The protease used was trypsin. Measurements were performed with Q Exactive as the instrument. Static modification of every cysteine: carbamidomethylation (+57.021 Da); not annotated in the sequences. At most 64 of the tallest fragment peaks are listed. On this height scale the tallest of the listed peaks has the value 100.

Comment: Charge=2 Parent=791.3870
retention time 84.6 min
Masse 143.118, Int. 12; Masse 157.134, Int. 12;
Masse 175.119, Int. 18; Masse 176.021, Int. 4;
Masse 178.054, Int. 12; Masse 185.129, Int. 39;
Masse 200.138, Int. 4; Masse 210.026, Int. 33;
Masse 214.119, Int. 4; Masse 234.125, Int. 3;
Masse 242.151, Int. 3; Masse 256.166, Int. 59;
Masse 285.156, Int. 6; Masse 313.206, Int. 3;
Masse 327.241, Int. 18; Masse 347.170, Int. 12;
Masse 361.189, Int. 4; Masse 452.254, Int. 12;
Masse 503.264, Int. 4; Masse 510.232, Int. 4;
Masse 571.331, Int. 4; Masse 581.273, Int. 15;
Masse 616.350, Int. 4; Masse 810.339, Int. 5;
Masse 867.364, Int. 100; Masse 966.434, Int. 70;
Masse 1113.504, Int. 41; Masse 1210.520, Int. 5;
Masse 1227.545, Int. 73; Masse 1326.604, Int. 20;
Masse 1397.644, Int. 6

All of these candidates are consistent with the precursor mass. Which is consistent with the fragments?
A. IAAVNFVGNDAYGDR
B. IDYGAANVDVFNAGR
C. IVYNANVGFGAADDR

Candidate A. Series b and y, matched ions: 14 for A, 1 for B and 1 for C.

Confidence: 99%
Fragment matches:
| m/z | ion |
|---|---|
| 157.134 | a(2) |
| 175.119 | y(1) |
| 185.129 | b(2) |
| 214.119 | int(VN) |
| 242.151 | int(AAV) |
| 256.166 | b(3) |
| 285.156 | int(AVN) |
| 347.170 | y(3) |
| 361.189 | int(VNF) |
| 452.254 | b(5)-NH3 |
| 510.232 | y(4) |
| 581.273 | y(5) |
| 616.350 | b(6) |
| 810.339 | y(7) |
| 867.364 | y(8) |
| 966.434 | y(9) |
| 1113.504 | y(10) |
| 1210.520 | y(11)-NH3 |
| 1227.545 | y(11) |
| 1326.604 | y(12) |
| 1397.644 | y(13) |